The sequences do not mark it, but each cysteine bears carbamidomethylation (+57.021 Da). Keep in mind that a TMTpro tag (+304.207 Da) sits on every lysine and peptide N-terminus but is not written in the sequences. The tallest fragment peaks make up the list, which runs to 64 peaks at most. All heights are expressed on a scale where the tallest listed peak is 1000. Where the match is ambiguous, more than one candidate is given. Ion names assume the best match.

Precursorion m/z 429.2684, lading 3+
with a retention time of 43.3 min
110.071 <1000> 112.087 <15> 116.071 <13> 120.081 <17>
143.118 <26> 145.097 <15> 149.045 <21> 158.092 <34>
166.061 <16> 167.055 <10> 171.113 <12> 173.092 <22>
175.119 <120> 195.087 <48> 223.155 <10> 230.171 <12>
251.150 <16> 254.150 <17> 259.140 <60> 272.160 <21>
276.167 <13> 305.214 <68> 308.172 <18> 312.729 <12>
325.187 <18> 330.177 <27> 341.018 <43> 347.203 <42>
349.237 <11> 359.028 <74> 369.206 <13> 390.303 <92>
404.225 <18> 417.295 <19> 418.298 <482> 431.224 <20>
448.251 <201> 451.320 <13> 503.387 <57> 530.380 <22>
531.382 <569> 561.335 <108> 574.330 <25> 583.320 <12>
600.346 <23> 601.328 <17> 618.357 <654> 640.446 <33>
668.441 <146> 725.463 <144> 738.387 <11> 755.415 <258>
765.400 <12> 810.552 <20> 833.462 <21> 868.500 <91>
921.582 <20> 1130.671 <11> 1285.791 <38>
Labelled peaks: 110.071: Imm-H; 112.087: Imm-R-NH3; 143.118: int GI-CO; 145.097: int TA-CO; 158.092: y1-NH3; 171.113: int GI; 173.092: int TA; 175.119: y1; 195.087: int HG; 223.155: int LH-CO; 251.150: int LH; 254.150: int GIT-H2O; 259.140: y2-NH3; 272.160: int GIT; 276.167: y2; 305.214: whole tag; 308.172: int LHG; 330.177: y3-NH3; 347.203: y3; 369.206: y7-H2O^2; 390.303: a1; 418.298: b1; 431.224: y4-NH3; 448.251: y4; 503.387: a2; 531.382: b2; 561.335: y5; 600.346: y6-H2O; 601.328: y6-NH3; 618.357: y6; 640.446: a3; 668.441: b3; 725.463: b4; 738.387: y7-NH3; 755.415: y7; 868.500: y8; 921.582: b6-H2O; 1285.791: parent
Call: LLHGITATR 0.99
Theoretical neutral mass: 1284.7839 Da; Mass error: -0.4 ppm; Explained intensity: 92%; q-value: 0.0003; From protein: Probable RNA/DNA demethylase ALKBH6 (Alkbh6, A6J9W2); Residues: 180-188; Neutral mass: 1284.783 Da; Order taken from the database: none

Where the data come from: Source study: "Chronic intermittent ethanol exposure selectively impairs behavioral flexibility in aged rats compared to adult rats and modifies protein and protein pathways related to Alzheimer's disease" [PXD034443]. The sample was sourced from Rattus norvegicus. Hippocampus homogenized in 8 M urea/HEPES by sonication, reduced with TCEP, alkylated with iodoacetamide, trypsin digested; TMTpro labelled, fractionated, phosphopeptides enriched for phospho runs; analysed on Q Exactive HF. Experimental condition: material: hippocampus; time: young adult (8 weeks old at start); tmt mix: ethanol gavage and water gavage rats; fraction: 18. Digestion enzyme: trypsin. Measurements were performed with Q Exactive HF as the instrument.